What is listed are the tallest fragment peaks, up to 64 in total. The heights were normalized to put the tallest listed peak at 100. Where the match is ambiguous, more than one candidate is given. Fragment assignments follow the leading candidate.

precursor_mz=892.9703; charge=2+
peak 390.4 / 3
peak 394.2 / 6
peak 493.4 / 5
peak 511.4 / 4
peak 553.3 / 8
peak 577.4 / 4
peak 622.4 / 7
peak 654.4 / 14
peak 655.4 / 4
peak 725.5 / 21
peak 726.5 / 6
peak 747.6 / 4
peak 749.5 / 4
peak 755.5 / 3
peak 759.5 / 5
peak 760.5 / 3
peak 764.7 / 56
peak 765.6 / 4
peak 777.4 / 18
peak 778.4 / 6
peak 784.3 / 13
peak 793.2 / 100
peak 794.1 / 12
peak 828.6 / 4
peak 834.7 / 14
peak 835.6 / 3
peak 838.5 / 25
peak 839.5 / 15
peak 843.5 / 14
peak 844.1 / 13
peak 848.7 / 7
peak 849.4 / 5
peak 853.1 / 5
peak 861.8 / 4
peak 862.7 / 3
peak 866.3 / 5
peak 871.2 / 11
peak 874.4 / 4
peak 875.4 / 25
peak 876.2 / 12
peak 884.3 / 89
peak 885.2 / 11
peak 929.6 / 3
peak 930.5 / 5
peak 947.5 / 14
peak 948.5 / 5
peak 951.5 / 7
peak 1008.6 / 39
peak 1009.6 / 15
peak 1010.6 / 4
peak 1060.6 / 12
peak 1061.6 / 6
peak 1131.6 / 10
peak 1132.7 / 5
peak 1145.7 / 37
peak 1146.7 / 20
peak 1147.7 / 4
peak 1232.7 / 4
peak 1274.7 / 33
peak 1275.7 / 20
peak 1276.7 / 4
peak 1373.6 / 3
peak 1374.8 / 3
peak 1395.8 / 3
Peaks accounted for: 390.4 [y3], 553.3 [y4], 654.4 [y5], 725.5 [y6], 838.5 [y7], 951.5 [y8], 1008.6 [y9], 1145.7 [y10], 1274.7 [y11], 764.7 [y14++], 793.2 [y15++], 843.5 [y16++], 511.4 [b6], 777.4 [b8], 947.5 [b10], 1060.6 [b11], 1131.6 [b12], 1232.7 [b13], 1395.8 [b14], 394.2 [b5-H2O], 493.4 [b6-H2O], 622.4 [b7-H2O], 759.5 [b8-H2O], 929.6 [b10-H2O], 884.3 [precursor-H2O++], 655.4 [y5 13C], 726.5 [y6 13C], 778.4 [b8 13C], 839.5 [y7 13C], 948.5 [b10 13C], 1009.6 [y9 13C], 1061.6 [b11 13C], 1132.7 [b12 13C], 1146.7 [y10 13C], 1275.7 [y11 13C]
Possible identities:
1. VTGPGVEHGILATYQSR, firm
PTMs: none
Formula: C78H125N23O25
Calculated monoisotopic mass: 1783.9217 Da
Intensity explained: 76%
Bond coverage: 12 of 16
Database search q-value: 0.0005
Measured neutral mass: 1783.926 Da
Residues whose order the peaks leave open: P4-V6, Q15-R17

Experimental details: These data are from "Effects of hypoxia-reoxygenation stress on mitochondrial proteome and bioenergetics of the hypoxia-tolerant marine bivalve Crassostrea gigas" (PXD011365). The sample under study is from Magallana gigas. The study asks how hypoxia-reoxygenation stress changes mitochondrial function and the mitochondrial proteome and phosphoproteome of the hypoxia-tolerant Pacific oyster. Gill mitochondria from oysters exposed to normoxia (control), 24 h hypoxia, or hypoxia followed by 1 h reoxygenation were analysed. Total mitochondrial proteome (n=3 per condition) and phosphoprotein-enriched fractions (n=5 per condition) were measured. Sample conditions: material: gill mitochondria. Digestion was done with trypsin. Fragmentation was carried out by CID. The fragment scans are low resolution (about ±0.5 m/z).